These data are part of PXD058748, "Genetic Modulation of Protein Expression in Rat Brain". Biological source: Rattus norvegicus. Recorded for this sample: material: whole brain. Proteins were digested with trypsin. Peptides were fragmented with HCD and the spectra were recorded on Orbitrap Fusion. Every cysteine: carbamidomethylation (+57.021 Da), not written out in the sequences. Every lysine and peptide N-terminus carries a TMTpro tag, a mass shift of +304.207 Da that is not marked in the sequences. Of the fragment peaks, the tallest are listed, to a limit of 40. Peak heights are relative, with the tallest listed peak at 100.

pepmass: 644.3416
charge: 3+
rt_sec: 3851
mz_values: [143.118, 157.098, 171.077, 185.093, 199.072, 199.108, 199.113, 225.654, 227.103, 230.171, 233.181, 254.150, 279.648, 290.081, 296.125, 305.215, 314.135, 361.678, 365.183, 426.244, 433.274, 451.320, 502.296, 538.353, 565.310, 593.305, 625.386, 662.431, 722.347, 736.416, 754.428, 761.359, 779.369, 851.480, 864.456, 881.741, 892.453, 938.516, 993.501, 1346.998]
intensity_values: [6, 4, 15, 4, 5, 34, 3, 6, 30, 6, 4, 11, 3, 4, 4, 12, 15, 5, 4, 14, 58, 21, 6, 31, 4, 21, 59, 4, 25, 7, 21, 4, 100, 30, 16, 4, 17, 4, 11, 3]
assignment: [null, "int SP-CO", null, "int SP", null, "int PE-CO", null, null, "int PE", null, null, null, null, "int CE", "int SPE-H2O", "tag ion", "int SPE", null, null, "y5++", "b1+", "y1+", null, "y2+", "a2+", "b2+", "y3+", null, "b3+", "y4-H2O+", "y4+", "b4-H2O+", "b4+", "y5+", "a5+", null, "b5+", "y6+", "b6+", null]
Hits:
#1 QCEGITSPESSK 99%
PTMs: only the fixed ones
Molecular formula: C68[13C]14H137N17[15N]4O29S
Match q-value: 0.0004
From protein: Protein phosphatase methylesterase 1 (Ppme1, Q4FZT2)
Protein positions: 237-248
Taxon: Rattus norvegicus